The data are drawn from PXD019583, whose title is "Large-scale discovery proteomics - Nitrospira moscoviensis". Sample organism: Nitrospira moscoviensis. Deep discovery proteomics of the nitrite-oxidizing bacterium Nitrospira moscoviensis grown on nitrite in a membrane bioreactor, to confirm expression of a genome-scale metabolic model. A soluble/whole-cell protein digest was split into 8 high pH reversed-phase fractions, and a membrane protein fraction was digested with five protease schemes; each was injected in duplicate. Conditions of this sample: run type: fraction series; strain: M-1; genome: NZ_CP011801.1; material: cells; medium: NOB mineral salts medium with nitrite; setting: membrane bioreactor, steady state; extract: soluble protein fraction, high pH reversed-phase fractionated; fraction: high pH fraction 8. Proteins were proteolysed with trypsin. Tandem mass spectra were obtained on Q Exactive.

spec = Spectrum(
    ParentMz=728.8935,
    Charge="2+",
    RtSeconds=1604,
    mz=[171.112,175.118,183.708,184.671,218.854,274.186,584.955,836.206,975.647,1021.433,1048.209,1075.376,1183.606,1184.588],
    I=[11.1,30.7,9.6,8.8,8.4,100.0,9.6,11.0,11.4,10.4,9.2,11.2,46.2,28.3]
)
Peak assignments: b2 = 171.11, y1 = 175.12, y2 = 274.19, b12 = 1183.61
Suggested sequence: AVVTGQAIDRGDVR
How sure: weak